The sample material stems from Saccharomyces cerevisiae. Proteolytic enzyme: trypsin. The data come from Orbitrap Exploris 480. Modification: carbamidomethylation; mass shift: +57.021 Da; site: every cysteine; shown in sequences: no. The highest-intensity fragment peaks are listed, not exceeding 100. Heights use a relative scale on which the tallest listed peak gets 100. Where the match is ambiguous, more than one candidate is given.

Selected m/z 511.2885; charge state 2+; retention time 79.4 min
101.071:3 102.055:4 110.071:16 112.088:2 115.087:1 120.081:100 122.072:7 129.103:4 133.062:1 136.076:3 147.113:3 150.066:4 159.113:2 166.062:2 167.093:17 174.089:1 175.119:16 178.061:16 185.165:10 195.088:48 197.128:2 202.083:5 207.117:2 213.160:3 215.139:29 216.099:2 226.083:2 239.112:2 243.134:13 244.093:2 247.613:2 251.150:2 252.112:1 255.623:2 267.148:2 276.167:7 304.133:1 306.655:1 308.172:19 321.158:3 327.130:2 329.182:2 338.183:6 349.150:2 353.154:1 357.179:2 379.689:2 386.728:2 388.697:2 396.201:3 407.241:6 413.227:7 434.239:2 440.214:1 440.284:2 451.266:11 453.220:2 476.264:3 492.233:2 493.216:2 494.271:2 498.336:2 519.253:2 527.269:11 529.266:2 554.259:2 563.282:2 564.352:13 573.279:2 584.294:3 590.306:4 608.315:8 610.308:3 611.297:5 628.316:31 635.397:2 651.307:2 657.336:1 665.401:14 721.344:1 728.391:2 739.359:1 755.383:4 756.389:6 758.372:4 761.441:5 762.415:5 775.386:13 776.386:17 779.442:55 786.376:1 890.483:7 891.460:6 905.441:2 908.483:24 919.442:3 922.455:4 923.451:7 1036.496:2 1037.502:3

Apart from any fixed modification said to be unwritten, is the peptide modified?
No, none.

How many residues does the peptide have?
Length: 8 residues.

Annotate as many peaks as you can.
175.12 y1 +R, 338.18 y2 +Y, 451.27 y3 +L, 564.35 y4 +L, 665.40 y5 +T, 779.44 y6 +N, 908.48 y7 +E, 243.13 b2 +LE, 357.18 b3 +N, 321.16 y2-NH3, 434.24 y3-NH3, 761.44 y6-H2O, 762.42 y6-NH3, 890.48 y7-H2O, 891.46 y7-NH3, 440.21 b4-H2O, 215.14 a2, 329.18 a3, 102.06 immonium E, 112.09 immonium R-NH3, 136.08 immonium Y

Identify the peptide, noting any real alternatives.
LENTLLYR
Confidence in the match: firm, 99%
Likely interfering peptide: GHLVSNFFTNHTR/3 at m/z 510.59, with 195.09 b2, 276.17 y2, 308.17 b3, 407.24 b4, 413.23 y3, 494.27 b5, 527.27 y4, 608.32 b6, 628.32 y5, 755.38 b7, 775.39 y6, 922.46 y7, 1036.50 y8